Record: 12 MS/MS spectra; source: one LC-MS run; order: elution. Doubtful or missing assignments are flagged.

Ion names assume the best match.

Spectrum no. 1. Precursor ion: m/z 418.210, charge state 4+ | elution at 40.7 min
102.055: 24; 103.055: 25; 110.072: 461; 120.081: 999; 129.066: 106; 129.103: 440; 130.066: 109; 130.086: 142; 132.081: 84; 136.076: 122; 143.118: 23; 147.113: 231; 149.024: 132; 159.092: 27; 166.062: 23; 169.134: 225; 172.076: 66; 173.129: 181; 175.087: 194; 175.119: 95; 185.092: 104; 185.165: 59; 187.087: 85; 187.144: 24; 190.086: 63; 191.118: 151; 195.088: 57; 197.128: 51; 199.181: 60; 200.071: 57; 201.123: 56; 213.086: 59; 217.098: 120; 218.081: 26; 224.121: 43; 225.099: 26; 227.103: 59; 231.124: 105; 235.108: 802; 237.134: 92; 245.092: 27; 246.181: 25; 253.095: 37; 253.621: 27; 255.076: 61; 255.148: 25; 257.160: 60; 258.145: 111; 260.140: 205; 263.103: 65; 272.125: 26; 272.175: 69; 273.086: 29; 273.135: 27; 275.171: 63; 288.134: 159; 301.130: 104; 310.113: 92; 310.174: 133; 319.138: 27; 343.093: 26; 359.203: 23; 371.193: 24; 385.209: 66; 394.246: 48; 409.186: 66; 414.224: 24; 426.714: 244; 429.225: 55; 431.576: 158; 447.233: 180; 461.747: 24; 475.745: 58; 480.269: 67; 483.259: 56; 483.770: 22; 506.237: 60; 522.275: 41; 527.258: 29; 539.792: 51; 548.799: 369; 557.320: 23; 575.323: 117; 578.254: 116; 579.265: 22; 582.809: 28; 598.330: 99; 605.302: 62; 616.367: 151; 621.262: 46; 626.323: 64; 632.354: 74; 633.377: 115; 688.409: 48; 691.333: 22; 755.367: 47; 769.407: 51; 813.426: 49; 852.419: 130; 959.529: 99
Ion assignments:
  147.113 y1
  310.174 y2
  447.233 y3
  224.121 y3 2+
  575.323 y4
  688.409 y5
  394.246 y6 2+
  959.529 y8
  480.269 y8 2+
  548.799 y9 2+
  598.330 y10 2+
  431.576 y11 3+
  263.103 b2
  129.103 y1-H2O
  130.086 y1-NH3
  429.225 y3-H2O
  557.320 y4-H2O
  539.792 y9-H2O 2+
  245.092 b2-H2O
  235.108 a2
  169.134 PV-CO internal
  185.092 DP-CO internal
  195.088 HG internal
  197.128 PV internal
  213.086 DP internal
  237.134 VH internal
  272.125 GDV internal
  273.135 HY-CO internal
  301.130 HY internal
  310.113 HGD internal
  385.209 GDVI internal
  409.186 VHGD internal
  506.237 PVHGD internal
  605.302 PVHGDV internal
  110.072 immonium H
  120.081 immonium F
  136.076 immonium Y
Peptide: DFDPVHGDVIKHYK [very likely, 90%]

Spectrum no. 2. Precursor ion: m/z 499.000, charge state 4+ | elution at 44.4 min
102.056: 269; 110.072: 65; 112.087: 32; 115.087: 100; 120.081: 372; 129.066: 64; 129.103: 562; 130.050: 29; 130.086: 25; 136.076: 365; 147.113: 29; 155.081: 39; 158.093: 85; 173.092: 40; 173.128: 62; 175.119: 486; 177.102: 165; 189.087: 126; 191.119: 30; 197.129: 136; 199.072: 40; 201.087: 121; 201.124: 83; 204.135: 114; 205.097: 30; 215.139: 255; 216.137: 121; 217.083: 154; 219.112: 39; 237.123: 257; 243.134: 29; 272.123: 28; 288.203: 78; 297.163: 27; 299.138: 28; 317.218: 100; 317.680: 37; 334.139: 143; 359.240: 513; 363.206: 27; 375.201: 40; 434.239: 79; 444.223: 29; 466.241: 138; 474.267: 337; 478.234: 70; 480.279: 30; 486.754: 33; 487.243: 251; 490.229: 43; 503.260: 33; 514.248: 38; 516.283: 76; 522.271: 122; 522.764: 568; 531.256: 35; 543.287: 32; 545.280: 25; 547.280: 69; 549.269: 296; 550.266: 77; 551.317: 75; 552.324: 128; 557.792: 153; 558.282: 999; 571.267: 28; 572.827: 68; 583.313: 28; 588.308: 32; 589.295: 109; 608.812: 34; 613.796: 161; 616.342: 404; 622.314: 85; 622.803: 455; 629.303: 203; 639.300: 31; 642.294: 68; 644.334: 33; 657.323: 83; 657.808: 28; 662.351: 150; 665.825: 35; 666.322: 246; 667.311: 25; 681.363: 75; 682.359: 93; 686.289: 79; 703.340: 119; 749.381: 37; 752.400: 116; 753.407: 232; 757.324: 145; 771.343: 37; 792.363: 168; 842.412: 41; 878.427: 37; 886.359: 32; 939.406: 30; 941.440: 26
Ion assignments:
  175.119 y1
  288.203 y2
  359.240 y3
  474.267 y4
  589.295 y5
  703.340 y6
  487.243 y8 2+
  522.764 y9 2+
  558.282 y10 2+
  622.803 y11 2+
  666.322 y12 2+
  216.137 b2
  363.206 b3
  434.239 b4
  549.269 b5
  662.351 b6
  749.381 b7
  375.201 b7 2+
  878.427 b8
  158.093 y1-NH3
  842.412 y7-NH3
  478.234 y8-H2O 2+
  514.248 y9-NH3 2+
  613.796 y11-H2O 2+
  657.808 y12-NH3 2+
  531.256 b5-H2O
  644.334 b6-H2O
  173.092 EA-CO internal
  173.128 LS-CO internal
  189.087 SE-CO internal
  191.119 FA-CO internal
  199.072 SE-H2O internal
  201.087 EA internal
  201.124 LS internal
  217.083 SE internal
  219.112 FA internal
  272.123 EAA internal
  334.139 FAD internal
  102.056 immonium E
  112.087 immonium R-NH3
  120.081 immonium F
Peptide: SKFADLSEAANRNN[Deamidated]DALR [likely, 70%] / SKFADLSEAANRN[Deamidated]NDALR [long shot, 25%]

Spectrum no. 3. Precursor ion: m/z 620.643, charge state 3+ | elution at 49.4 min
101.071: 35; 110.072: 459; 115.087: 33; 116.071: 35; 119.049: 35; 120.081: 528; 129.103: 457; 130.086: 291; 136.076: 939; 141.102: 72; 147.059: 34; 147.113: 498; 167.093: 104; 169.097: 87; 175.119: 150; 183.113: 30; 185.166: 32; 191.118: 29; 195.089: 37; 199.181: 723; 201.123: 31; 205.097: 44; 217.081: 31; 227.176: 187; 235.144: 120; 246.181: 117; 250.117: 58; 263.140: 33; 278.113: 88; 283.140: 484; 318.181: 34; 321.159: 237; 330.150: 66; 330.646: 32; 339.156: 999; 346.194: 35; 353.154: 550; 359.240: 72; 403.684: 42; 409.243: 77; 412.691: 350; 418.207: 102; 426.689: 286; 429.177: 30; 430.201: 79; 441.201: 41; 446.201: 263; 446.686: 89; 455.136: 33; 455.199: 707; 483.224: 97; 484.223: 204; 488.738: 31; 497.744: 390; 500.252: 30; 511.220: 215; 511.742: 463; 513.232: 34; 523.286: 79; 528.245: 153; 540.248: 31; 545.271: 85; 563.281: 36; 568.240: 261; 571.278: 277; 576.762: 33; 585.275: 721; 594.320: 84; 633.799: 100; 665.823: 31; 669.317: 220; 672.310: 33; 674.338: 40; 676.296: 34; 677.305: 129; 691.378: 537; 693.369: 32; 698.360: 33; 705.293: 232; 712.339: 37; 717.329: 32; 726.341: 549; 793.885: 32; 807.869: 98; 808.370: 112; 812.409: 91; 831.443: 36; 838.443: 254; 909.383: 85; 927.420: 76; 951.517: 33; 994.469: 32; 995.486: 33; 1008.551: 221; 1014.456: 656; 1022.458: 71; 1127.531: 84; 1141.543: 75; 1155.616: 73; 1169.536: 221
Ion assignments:
  147.113 y1
  246.181 y2
  409.243 y3
  523.286 y4
  594.320 y5
  691.378 y6
  346.194 y6 2+
  838.443 y7
  951.517 y8
  1008.551 y9
  1155.616 y10
  511.220 b4
  568.240 b5
  705.293 b6
  353.154 b6 2+
  426.689 b7 2+
  909.383 b8
  455.199 b8 2+
  1022.458 b9
  511.742 b9 2+
  1169.536 b10
  585.275 b10 2+
  633.799 b11 2+
  669.317 b12 2+
  726.341 b13 2+
  807.869 b14 2+
  129.103 y1-H2O
  130.086 y1-NH3
  674.338 y6-NH3
  446.686 b8-NH3 2+
  576.762 b10-NH3 2+
  717.329 b13-H2O 2+
  483.224 a4
  540.248 a5
  677.305 a6
  1141.543 a10
  141.102 PA-CO internal
  167.093 HG-CO internal
  169.097 PA internal
  195.089 HG internal
  205.097 FG internal
  235.144 YV-CO internal
  250.117 NY-CO internal
  263.140 YV internal
  278.113 NY internal
  283.140 PAN internal
  318.181 FGL internal
  446.201 PANY internal
  545.271 PANYV internal
  110.072 immonium H
  120.081 immonium F
  136.076 immonium Y
  808.370 b14 2+ isotope
Peptide: GRC[Carbamidomethyl]HGHFGLFPANYVK [near certain, 99%]

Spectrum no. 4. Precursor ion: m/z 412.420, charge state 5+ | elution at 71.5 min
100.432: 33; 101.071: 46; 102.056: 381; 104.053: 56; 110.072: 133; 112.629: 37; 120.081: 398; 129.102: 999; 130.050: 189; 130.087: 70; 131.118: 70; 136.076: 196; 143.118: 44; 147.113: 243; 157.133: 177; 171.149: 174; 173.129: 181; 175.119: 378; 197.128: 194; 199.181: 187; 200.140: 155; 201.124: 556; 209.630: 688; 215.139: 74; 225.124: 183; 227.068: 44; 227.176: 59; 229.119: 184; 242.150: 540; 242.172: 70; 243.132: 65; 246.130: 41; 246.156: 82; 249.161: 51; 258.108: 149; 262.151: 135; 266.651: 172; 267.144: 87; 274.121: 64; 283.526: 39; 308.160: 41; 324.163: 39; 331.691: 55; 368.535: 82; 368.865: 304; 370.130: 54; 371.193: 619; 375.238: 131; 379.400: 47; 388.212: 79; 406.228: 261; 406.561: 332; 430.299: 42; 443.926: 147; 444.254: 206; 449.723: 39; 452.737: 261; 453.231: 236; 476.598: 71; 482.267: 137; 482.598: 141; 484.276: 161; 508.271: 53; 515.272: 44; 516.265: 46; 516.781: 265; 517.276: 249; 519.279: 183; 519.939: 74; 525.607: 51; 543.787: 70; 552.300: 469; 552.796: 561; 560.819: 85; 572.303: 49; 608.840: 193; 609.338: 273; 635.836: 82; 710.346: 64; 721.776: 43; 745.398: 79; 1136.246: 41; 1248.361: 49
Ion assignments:
  175.119 y1
  209.630 y3 2+
  266.651 y4 2+
  324.163 y5 2+
  388.212 y6 2+
  452.737 y7 2+
  516.781 y8 2+
  552.300 y9 2+
  368.535 y9 3+
  608.840 y10 2+
  406.228 y10 3+
  443.926 y11 3+
  482.267 y12 3+
  242.150 b2
  371.193 b3
  484.276 b4
  515.272 y4-NH3
  508.271 y8-NH3 2+
  543.787 y9-NH3 2+
  225.124 b2-NH3
  101.071 immonium Q
  102.056 immonium E
  406.561 y10 3+ isotope
  482.598 y12 3+ isotope
  609.338 y10 2+ isotope
Peptide: IQELEDLLAKEKDNSRR selected as M+1 [very likely, 90%]

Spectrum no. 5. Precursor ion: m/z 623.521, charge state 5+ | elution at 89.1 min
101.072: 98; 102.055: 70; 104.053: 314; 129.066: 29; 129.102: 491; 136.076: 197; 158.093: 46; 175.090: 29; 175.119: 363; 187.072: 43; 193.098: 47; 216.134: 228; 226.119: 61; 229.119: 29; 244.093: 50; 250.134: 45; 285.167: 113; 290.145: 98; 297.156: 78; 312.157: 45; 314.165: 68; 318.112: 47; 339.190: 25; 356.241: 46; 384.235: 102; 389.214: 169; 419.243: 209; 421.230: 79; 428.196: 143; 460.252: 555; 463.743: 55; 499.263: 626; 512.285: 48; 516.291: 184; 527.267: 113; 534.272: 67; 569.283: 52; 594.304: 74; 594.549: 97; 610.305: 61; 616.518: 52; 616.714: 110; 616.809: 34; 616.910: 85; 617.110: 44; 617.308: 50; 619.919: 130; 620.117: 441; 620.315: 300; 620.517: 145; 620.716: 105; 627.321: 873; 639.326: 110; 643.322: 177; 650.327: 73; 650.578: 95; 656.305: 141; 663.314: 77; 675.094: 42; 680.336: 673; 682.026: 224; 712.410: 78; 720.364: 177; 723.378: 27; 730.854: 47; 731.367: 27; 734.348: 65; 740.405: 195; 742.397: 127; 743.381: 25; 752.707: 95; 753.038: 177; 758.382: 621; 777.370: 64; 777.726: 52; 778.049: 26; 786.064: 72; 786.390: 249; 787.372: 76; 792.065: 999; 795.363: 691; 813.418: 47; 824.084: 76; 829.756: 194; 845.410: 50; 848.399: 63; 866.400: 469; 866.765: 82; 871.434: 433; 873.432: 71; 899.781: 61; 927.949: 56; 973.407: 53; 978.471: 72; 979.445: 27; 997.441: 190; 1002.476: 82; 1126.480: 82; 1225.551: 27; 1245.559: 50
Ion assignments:
  175.119 y1
  419.243 y3
  534.272 y4
  663.314 y5
  734.348 y6
  616.809 y10 2+
  639.326 y16 3+
  682.026 y17 3+
  720.364 y18 3+
  758.382 y19 3+
  792.065 y20 3+
  829.756 y21 3+
  285.167 b2
  384.235 b3
  499.263 b4
  250.134 b4 2+
  627.321 b5
  314.165 b5 2+
  740.405 b6
  421.230 b7 2+
  158.093 y1-NH3
  723.378 b6-NH3
  356.241 a3
  712.410 a6
  619.919 p-H2O 5+
  620.117 p-NH3 5+
  229.119 VE internal
  244.093 DQ internal
  101.072 immonium Q
  102.055 immonium E
  104.053 immonium M
  617.308 y10 2+ isotope
  620.315 p-NH3 5+ isotope
  620.517 p-NH3 5+ 2nd isotope
  620.716 p-NH3 5+ 3rd isotope
Peptide: RQVDQLTNDKARVEVERDNLAEDIMR [near certain, 99%]

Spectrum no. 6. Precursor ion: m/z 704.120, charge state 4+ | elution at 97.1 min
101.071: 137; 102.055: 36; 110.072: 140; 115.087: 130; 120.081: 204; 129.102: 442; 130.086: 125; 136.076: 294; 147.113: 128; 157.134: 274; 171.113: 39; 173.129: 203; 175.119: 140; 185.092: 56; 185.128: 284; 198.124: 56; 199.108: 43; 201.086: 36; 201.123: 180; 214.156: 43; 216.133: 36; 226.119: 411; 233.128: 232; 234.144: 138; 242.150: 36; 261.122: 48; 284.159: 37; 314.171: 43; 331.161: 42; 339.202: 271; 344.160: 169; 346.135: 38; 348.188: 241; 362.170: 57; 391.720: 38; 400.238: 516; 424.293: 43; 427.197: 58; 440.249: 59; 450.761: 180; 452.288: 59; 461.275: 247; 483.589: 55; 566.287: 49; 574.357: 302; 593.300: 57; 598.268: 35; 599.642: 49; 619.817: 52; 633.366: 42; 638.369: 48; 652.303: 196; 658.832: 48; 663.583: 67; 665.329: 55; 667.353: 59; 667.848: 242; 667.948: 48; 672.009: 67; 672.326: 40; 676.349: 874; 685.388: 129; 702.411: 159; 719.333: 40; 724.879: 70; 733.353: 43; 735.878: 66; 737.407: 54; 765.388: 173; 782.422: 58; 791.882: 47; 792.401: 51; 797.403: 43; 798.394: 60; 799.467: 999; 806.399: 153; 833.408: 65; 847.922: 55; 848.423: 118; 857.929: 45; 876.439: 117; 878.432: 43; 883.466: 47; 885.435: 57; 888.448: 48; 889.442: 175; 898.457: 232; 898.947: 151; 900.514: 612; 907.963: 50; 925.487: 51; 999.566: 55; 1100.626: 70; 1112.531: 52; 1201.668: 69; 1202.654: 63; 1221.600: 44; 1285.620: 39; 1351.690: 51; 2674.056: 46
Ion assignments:
  147.113 y1
  234.144 y2
  348.188 y3
  461.275 y4
  574.357 y5
  702.411 y6
  799.467 y7
  400.238 y7 2+
  900.514 y8
  450.761 y8 2+
  1100.626 y10
  1201.668 y11
  185.128 b2
  314.171 b3
  652.303 b6
  765.388 b7
  1351.690 b13
  676.349 b13 2+
  724.879 b14 2+
  483.589 b14 3+
  806.399 b15 2+
  672.009 b19 3+
  129.102 y1-H2O
  130.086 y1-NH3
  216.133 y2-H2O
  331.161 y3-NH3
  685.388 y6-NH3
  391.720 y7-NH3 2+
  667.353 b13-H2O 2+
  797.403 b15-H2O 2+
  847.922 b16-H2O 2+
  848.423 b16-NH3 2+
  898.457 b17-H2O 2+
  898.947 b17-NH3 2+
  157.134 a2
  171.113 TP-CO internal
  173.129 LS-CO internal
  198.124 PQ-CO internal
  199.108 TP internal
  201.086 AE internal
  201.123 LS internal
  214.156 QI-CO internal
  226.119 PQ internal
  233.128 PY-CO internal
  242.150 QI internal
  261.122 PY internal
  339.202 PQI internal
  344.160 PYT-H2O internal
  346.135 SGSN internal
  362.170 PYT internal
  440.249 TPQI internal
  452.288 PQII internal
  101.071 immonium Q
  102.055 immonium E
  110.072 immonium H
  136.076 immonium Y
Peptide: IAESNHIKLSGSNPYTTVTPQIINSK selected as M+1 [very likely, 90%]

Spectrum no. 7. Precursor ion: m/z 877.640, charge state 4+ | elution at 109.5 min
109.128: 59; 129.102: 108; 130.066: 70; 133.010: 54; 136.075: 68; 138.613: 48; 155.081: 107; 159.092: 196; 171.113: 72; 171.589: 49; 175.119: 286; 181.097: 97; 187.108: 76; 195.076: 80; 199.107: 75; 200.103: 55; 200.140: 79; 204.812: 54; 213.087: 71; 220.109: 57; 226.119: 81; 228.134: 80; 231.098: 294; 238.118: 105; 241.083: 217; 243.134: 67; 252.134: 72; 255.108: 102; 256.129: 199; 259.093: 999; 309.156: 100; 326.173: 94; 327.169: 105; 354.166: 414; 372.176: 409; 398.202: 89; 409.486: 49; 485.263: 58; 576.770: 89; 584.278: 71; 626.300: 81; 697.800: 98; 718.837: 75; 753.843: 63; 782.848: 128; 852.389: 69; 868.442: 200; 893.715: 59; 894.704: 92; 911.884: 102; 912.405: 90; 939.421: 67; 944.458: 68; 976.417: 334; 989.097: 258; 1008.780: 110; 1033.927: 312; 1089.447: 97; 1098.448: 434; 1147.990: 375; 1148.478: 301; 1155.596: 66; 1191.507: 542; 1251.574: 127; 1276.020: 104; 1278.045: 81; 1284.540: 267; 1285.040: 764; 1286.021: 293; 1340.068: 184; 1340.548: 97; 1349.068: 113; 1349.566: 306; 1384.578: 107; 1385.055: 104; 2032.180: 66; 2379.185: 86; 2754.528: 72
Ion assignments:
  175.119 y1
  238.118 y5 3+
  697.800 y10 2+
  782.848 y12 2+
  911.884 y14 2+
  976.417 y15 2+
  1033.927 y16 2+
  1098.448 y17 2+
  1147.990 y18 2+
  1191.507 y19 2+
  1284.540 y20 2+
  1349.068 y21 2+
  1384.578 y22 2+
  259.093 b2
  372.176 b3
  485.263 b4
  1089.447 y17-H2O 2+
  1276.020 y20-NH3 2+
  1340.068 y21-H2O 2+
  1340.548 y21-NH3 2+
  241.083 b2-H2O
  354.166 b3-H2O
  231.098 a2
  155.081 GP internal
  171.113 LG internal
  181.097 PT-H2O internal
  187.108 SV internal
  199.107 PT internal
  243.134 EL internal
  256.129 GPT internal
  159.092 immonium W
  1285.040 y20 2+ isotope
  1349.566 y21 2+ isotope
Peptide: EELLGPTAQ[Deamidated]WSVEDEEEAVHEQC[Carbamidomethyl]QHERDR [very likely, 95%]

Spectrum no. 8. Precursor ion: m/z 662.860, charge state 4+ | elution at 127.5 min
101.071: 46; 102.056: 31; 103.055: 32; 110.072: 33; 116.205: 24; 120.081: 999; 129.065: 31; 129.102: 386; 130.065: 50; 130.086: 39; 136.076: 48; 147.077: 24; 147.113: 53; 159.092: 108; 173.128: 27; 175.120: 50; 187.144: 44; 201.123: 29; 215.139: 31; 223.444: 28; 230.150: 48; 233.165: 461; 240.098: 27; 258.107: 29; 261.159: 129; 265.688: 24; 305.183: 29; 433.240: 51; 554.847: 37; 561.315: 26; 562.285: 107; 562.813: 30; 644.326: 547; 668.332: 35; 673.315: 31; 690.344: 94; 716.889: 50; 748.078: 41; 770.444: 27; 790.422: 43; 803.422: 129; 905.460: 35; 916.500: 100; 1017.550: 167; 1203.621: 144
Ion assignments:
  147.113 y1
  305.183 y3
  433.240 y4
  562.285 y5
  690.344 y6
  803.422 y7
  916.500 y8
  1017.550 y9
  1203.621 y10
  716.889 y12 2+
  261.159 b2
  129.102 y1-H2O
  130.086 y1-NH3
  230.150 y2-H2O
  673.315 y6-NH3
  233.165 a2
  187.144 TL-CO internal
  215.139 TL internal
  240.098 EQ-H2O internal
  258.107 EQ internal
  101.071 immonium Q
  102.056 immonium E
  120.081 immonium F
  159.092 immonium W
Peptide: FLEQQNKVLDTKWTLLQEQGTK selected as M+1 [very likely, 90%]

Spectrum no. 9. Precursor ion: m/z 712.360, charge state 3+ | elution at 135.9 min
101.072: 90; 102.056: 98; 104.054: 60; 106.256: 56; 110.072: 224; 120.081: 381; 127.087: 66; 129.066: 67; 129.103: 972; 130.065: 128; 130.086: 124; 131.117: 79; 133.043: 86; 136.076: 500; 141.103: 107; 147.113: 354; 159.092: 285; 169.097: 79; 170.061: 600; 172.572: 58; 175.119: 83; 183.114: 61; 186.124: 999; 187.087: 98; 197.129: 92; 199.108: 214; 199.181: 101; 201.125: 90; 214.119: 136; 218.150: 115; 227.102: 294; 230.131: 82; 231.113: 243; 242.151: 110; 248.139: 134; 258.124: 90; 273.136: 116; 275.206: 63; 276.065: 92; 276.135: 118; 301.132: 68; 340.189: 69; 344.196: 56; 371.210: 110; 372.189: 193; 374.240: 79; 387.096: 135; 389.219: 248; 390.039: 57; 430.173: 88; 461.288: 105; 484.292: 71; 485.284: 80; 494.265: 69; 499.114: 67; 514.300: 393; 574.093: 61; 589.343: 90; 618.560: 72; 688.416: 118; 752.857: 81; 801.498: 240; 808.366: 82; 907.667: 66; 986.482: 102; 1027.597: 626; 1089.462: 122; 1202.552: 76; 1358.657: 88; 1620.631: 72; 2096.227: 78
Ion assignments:
  147.113 y1
  275.206 y2
  461.288 y3
  589.343 y4
  688.416 y5
  801.498 y6
  1027.597 y8
  514.300 y8 2+
  752.857 y12 2+
  276.135 b2
  389.219 b3
  129.103 y1-H2O
  130.086 y1-NH3
  258.124 b2-H2O
  371.210 b3-H2O
  372.189 b3-NH3
  484.292 b4-H2O
  1089.462 b9-H2O
  101.072 a1
  248.139 a2
  340.189 PEL internal
  102.056 immonium E
  120.081 immonium F
  133.043 immonium C(cam)
  159.092 immonium W
Peptide: QFILQC[Carbamidomethyl]DSDPELVQWKK selected as M+1 [very likely, 90%]

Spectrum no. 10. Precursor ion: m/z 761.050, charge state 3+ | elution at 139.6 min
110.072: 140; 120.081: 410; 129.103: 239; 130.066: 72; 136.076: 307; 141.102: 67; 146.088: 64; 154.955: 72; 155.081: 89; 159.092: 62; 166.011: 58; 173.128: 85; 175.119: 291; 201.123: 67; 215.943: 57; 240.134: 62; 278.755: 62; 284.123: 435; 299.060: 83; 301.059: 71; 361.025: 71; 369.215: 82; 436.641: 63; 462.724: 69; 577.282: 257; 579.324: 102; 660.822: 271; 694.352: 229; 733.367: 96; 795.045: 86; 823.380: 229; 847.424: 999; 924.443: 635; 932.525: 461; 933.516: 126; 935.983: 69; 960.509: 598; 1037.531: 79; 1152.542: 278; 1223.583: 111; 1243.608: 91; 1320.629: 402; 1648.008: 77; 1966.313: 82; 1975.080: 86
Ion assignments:
  175.119 y1
  579.324 y4
  694.352 y5
  823.380 y6
  924.443 y7
  462.724 y7 2+
  1037.531 y8
  1152.542 y9
  1223.583 y10
  1320.629 y11
  660.822 y11 2+
  577.282 b4
  733.367 b6
  847.424 b7
  960.509 b8
  1243.608 b11
  284.123 PAD internal
  120.081 immonium F
Peptide: C[Carbamidomethyl]RLFVGNLPADITEDEFKR selected as M+1 [very likely, 90%]

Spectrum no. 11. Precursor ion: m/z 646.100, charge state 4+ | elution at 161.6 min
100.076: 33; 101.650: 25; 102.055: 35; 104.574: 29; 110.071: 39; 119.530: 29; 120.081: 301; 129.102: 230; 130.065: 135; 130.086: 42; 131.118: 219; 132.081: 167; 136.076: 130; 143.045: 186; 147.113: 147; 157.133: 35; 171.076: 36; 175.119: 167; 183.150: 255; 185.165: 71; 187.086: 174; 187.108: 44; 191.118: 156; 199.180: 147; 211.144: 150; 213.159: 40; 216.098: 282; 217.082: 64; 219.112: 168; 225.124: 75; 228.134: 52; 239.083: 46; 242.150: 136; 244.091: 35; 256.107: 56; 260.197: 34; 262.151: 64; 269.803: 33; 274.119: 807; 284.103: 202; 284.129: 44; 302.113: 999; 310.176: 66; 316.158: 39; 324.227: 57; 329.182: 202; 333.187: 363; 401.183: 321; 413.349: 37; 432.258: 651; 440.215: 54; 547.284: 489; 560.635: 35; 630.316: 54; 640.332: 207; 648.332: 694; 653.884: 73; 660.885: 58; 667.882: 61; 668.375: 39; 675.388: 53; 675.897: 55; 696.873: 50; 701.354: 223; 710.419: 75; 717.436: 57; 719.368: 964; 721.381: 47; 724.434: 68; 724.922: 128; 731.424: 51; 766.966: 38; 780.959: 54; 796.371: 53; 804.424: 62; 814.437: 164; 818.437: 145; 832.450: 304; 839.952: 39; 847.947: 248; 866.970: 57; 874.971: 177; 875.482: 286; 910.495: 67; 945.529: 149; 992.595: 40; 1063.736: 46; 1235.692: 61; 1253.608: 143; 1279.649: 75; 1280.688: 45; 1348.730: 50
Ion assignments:
  175.119 y1
  262.151 y2
  333.187 y3
  432.258 y4
  547.284 y5
  648.332 y6
  719.368 y7
  832.450 y8
  945.529 y9
  302.113 b2
  401.183 b3
  316.158 y3-NH3
  630.316 y6-H2O
  701.354 y7-H2O
  814.437 y8-H2O
  284.103 b2-H2O
  274.119 a2
  183.150 PI-CO internal
  185.165 VL-CO internal
  211.144 PI internal
  213.159 VL internal
  217.082 TD internal
  324.227 PIL internal
  102.055 immonium E
  110.071 immonium H
  120.081 immonium F
Peptide: DWVLN[Deamidated]EFKHGKAPILIATDVASR [toss-up, 55%] / DWVLNEFKHGKAPILIATDVASR selected as M+1 [toss-up, 45%]

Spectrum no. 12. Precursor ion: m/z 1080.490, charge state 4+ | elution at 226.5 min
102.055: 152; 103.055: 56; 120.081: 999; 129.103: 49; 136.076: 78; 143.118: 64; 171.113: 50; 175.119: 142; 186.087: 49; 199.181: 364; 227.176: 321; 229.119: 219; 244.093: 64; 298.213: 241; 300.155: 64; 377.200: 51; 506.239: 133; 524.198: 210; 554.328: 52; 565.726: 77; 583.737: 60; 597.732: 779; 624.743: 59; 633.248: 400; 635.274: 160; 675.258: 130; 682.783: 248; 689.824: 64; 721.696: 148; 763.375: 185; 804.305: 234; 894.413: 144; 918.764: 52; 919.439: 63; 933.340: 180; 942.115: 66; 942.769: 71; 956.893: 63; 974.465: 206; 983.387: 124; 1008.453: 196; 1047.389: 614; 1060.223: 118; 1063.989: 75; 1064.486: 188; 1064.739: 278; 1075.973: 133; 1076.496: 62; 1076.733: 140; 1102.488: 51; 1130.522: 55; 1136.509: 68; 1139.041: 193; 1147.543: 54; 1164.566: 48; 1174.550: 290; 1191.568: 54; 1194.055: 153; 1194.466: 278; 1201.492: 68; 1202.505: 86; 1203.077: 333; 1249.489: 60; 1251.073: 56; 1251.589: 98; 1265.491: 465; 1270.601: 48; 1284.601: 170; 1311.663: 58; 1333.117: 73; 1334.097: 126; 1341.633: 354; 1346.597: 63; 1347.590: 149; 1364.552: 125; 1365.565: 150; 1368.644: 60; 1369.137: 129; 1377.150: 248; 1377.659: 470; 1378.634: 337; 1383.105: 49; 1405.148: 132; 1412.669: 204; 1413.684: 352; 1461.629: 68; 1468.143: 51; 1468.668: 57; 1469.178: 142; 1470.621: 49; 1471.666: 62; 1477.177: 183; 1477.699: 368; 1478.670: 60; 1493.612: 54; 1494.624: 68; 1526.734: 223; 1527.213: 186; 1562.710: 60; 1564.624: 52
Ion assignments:
  175.119 y1
  377.200 y3
  506.239 y4
  635.274 y5
  763.375 y6
  894.413 y7
  1008.453 y8
  1136.509 y9
  1378.634 y11
  689.824 y11 2+
  974.465 y16 2+
  1139.041 y19 2+
  1203.077 y20 2+
  1284.601 y21 2+
  1341.633 y22 2+
  1377.150 y23 2+
  1412.669 y24 2+
  942.115 y24 3+
  1477.177 y25 2+
  1526.734 y26 2+
  1494.624 b12
  1130.522 y19-NH3 2+
  1194.055 y20-H2O 2+
  1333.117 y22-NH3 2+
  1368.644 y23-NH3 2+
  1468.668 y25-NH3 2+
  1249.489 b10-NH3
  1347.590 b11-H2O
  1075.973 p-NH3 4+
  300.155 AVE internal
  102.055 immonium E
  120.081 immonium F
  136.076 immonium Y
  1369.137 y23-NH3 2+ isotope
  1377.659 y23 2+ isotope
  1469.178 y25-NH3 2+ isotope
Peptide: QMREMEENFAVEAANYQDTIGRLQDEIQNMKEEMAR selected as M+1 [toss-up, 55%] / QMREMEEN[Deamidated]FAVEAANYQDTIGRLQDEIQNMKEEMAR [long shot, 15%] / Q[Deamidated]MREMEENFAVEAANYQDTIGRLQDEIQNMKEEMAR [long shot, 15%] / QMREMEENFAVEAAN[Deamidated]YQDTIGRLQDEIQNMKEEMAR [long shot, 5%]

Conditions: Species sampled: Homo sapiens. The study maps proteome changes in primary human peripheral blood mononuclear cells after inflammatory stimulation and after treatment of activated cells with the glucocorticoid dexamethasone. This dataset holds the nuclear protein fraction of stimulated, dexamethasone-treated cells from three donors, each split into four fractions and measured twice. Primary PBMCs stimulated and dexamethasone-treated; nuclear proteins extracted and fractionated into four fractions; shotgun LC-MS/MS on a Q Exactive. The sample: material: peripheral blood mononuclear cells; treatment: inflammatory stimulation plus dexamethasone; extract: nuclear proteins; method: Q Exactive LC-MS/MS. For digestion, trypsin was used. Which fragmentation method? HCD.